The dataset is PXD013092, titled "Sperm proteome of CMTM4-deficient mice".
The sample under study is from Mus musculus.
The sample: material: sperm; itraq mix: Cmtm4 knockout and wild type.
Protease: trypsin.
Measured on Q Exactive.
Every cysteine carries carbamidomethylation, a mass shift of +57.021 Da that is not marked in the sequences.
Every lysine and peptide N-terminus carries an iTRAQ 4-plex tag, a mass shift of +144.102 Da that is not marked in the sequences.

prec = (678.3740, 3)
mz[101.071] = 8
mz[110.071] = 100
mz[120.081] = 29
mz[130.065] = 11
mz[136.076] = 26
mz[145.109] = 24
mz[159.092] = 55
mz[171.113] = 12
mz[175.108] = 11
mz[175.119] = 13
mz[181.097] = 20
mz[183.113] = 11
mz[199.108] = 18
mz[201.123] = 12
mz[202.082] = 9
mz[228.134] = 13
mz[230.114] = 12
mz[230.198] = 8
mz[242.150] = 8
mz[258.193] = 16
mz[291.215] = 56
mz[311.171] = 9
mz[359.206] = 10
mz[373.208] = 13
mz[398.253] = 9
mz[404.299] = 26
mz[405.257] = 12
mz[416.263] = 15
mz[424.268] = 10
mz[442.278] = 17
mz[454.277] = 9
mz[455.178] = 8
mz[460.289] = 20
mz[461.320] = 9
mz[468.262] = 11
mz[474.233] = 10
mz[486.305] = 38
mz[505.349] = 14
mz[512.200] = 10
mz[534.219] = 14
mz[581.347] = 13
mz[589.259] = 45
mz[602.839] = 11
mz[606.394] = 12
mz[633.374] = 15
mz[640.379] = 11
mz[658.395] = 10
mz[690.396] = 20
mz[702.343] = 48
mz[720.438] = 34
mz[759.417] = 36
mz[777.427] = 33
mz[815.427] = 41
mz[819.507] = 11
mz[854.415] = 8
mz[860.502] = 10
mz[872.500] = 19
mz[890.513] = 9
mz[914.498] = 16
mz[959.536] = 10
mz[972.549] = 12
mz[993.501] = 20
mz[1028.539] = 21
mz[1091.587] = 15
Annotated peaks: 291.215: y1; 159.092: immonium W; 702.343: b5; 589.259: b4; 815.427: b6; 720.438: y5; 404.299: y2; 145.109: intact tag; 1028.539: b8; 914.498: b7; 505.349: y3; 606.394: y4; 819.507: y6; 359.206: b2; 474.233: b3
Possible identities:
1) VN(deam)DDIIVNWVNTTLK	0.98
Monoisotopic mass: 2032.1084 Da; Precursor mass error: -4.1 ppm; Matched intensity: 35%; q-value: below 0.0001; Source protein: Plastin-2 (Lcp1, Q61233); Species: Mus musculus; Neutral mass: 2032.100 Da